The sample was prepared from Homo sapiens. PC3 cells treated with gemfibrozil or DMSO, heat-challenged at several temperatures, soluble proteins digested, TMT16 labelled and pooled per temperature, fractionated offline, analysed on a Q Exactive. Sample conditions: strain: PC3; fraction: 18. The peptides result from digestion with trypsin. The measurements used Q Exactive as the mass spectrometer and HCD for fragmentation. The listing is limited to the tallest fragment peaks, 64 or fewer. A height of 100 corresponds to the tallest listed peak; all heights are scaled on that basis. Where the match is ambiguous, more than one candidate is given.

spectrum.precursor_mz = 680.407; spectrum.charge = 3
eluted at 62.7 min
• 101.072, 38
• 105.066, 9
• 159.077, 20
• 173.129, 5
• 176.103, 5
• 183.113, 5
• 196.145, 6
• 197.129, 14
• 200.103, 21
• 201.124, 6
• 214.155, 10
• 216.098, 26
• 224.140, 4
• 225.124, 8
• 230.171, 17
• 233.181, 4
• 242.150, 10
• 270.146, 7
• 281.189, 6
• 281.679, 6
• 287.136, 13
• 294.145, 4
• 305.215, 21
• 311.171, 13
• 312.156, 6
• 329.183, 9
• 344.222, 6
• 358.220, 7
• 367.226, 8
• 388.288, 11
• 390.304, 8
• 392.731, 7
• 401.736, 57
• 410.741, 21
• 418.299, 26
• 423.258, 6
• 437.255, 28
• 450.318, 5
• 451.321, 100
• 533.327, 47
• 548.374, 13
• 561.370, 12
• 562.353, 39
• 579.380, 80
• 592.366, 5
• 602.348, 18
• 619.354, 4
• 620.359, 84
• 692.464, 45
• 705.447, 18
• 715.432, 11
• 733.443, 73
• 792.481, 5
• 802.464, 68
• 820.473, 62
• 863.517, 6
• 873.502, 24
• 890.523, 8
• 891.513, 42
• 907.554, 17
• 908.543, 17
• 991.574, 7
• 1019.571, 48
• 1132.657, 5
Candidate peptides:
#1 [TMTpro]-IDSLSAQLSQLQK[TMTpro] (prob. 0.99)
Theoretical neutral mass: 2038.1920 Da
Observed mass: 2038.199 Da
Order not fixed by the main ion series: S9-Q10
Interpreted peaks:
451.321 → y1
579.380 → y2
692.464 → y3
907.554 → y5
418.299 → b1
533.327 → b2
620.359 → b3
733.443 → b4
820.473 → b5
891.513 → b6
1019.571 → b7
1132.657 → b8
561.370 → y2-H2O
562.353 → y2-NH3
281.679 → y2-NH3++
890.523 → y5-NH3
602.348 → b3-H2O
715.432 → b4-H2O
802.464 → b5-H2O
873.502 → b6-H2O
390.304 → a1
592.366 → a3
705.447 → a4
792.481 → a5
863.517 → a6
991.574 → a7
159.077 → internal-SA
173.129 → internal-SL-CO
183.113 → internal-SL-H2O
200.103 → internal-AQ
201.124 → internal-SL
214.155 → internal-QL-CO
216.098 → internal-SQ
242.150 → internal-QL
287.136 → internal-SAQ
311.171 → internal-QLS-H2O
329.183 → internal-QLS
101.072 → imm(Q)
305.215 → cleaved tag